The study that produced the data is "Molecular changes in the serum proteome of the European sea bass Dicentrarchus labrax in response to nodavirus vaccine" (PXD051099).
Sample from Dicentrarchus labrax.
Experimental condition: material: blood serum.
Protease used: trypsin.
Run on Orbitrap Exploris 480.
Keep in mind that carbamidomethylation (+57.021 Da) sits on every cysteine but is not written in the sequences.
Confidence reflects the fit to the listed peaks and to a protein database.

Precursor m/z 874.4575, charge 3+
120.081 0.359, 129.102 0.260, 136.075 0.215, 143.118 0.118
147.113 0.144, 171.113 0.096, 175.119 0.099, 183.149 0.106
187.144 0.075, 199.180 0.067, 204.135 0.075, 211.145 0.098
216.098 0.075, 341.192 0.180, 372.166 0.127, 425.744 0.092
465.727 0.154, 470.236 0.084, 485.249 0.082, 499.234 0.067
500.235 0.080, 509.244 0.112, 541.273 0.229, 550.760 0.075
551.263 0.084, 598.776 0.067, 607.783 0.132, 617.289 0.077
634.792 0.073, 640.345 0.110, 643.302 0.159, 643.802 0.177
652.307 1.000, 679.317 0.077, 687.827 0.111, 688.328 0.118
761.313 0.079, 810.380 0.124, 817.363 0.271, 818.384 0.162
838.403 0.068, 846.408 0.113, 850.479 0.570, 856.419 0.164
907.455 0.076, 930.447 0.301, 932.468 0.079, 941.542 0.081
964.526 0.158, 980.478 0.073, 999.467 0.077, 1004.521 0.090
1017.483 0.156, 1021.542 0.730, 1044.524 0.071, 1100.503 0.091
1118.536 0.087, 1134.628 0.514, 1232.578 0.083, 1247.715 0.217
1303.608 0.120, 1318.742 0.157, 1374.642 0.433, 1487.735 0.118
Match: [+42.0106]-HFATFGNLSTNAAILGNPLVAEHGK (0.25)
Identified fragments: 652.307 b12(2+), 1021.542 y10, 850.479 y8, 1134.628 y11, 1374.642 b13, 120.081 imm(F), 930.447 b8, 817.363 b7, 129.102 y1-18, 541.273 y5, 1247.715 y12, 341.192 y3, 643.802 b12-17(2+), 643.302 b12-18(2+), 964.526 y9, 1318.742 y13, 1017.483 b9, 465.727 b8(2+), 147.113 y1, 607.783 b11-18(2+), 1303.608 b12, 143.118 internal-LG-28, 1487.735 b14, 688.328 b13(2+) iso1, 509.244 b9(2+), 687.827 b13(2+), 640.345 y6, 183.149 internal-PL-28, 211.145 internal-PL, 171.113 internal-LG, 425.744 y8(2+), 1100.503 b10-18, 1004.521 y10-17, 1118.536 b10, 551.263 b10-18(2+) iso1, 470.236 y4, 1232.578 b11, 500.235 b9-18(2+), 999.467 b9-18, 679.317 b13-17(2+), 216.098 internal-TN, 204.135 y2, 550.760 b10-18(2+), 499.234 b4